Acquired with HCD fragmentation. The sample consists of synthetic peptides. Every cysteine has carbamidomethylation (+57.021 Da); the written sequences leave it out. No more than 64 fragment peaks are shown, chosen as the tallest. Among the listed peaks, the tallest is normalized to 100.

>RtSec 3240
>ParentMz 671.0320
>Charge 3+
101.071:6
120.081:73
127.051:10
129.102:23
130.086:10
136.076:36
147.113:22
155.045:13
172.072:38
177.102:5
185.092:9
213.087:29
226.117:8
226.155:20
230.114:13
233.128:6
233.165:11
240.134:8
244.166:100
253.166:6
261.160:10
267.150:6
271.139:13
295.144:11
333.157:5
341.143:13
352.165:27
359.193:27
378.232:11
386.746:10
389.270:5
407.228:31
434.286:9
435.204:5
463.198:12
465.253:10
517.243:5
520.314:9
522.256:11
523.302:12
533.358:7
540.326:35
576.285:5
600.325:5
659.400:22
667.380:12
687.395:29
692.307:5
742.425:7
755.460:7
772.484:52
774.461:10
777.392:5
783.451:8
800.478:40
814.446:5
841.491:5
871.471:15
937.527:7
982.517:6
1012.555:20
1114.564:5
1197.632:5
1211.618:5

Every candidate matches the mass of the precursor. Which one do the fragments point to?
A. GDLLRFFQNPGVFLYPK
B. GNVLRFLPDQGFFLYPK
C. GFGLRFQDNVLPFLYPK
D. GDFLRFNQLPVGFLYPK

Option B. Matching the b and y ions to the spectrum gives 5 for A, 16 for B, 5 for C and 5 for D.

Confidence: 99%
Assignments: y1 (147.113), y2 (244.166), y3 (407.228), y4 (520.314), y5 (667.380), y6 (814.446), y7 (871.471), y9 (1114.564), y10 (1211.618), b2 (172.072), b3 (271.139), b5 (540.326), b6 (687.395), b7 (800.478), b9 (1012.555), b11 (1197.632), y1-18 (129.102), y1-17 (130.086), y2-18 (226.155), b2-17 (155.045), b5-17 (523.302), b7-17 (783.451), a6 (659.400), a7 (772.484), int. PD-28 (185.092), int. PD (213.087), int. FL-28 (233.165), int. FL (261.160), int. FF-28 (267.150), int. FF (295.144), int. QGF (333.157), int. PDQ (341.143), int. GFF (352.165), int. GFFL (465.253), int. PDQGFF (692.307), immonium Q (101.071), immonium F (120.081), immonium Y (136.076)